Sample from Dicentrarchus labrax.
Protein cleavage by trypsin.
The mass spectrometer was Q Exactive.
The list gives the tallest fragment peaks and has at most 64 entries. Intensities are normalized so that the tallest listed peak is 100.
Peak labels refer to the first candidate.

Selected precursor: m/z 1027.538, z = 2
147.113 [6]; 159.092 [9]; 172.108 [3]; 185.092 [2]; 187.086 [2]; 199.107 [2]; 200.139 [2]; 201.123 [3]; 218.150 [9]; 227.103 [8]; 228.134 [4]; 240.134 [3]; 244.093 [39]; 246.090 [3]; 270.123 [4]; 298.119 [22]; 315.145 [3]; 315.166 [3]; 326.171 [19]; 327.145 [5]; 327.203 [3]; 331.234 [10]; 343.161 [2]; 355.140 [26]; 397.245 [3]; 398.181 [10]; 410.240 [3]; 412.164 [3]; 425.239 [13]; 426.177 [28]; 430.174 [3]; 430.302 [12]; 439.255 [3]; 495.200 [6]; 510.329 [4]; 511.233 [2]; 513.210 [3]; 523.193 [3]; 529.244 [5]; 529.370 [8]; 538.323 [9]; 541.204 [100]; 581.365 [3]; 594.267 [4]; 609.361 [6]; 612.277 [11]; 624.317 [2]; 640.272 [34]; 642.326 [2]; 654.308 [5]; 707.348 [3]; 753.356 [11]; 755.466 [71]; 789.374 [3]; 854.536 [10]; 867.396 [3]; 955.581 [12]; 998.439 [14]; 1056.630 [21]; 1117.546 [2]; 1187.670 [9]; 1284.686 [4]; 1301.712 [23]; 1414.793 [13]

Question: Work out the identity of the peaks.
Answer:
y1+ +K 147.113
y2+ +A 218.150
y3+ +L 331.234
y4+ +V 430.302
y5+ +V 529.370
y7+ +PE 755.466
y8+ +V 854.536
y9+ +T 955.581
y10+ +T 1056.630
y11+ +M 1187.670
y12+ +N 1301.712
y13+ +I 1414.793
b2+ +[Gln->pyro-Glu]-QW 298.119
b3+ +G 355.140
b4+ +A 426.177
b5+ +D 541.204
b6+ +V 640.272
b7+ +I 753.356
b8+ +N 867.396
b9+ +M 998.439
y2-H2O+ 200.139
y2-NH3+ 201.123
y12-NH3+ 1284.686
b5-H2O+ 523.193
a2+ 270.123
a3+ 327.145
a4+ 398.181
a5+ 513.210
a6+ 612.277
int(PE-CO) 199.107
int(PE) 227.103
int(IN) 228.134
int(GAD) 244.093
int(NM) 246.090
int(WGA) 315.145
int(VPE) 326.171
int(VIN) 327.203
int(GADV) 343.161
int(VPEV) 425.239
int(WGAD) 430.174
int(PEVVL) 538.323
int(PEVVLA) 609.361
imm W 159.092

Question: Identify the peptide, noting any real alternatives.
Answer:
* [Gln->pyro-Glu]-QWGADVINMTTVPEVVLAK: 99%

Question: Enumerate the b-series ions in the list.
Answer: b2, b3, b4, b5, b6, b7, b8 and b9.

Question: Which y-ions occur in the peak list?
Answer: y1, y2, y3, y4, y5, y7, y8, y9, y10, y11, y12 and y13.

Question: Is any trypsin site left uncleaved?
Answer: None were missed.

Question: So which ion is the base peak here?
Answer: The annotation at m/z 541.204 is b5+, which stands for the first 5 residues (QWGAD), charge 1+.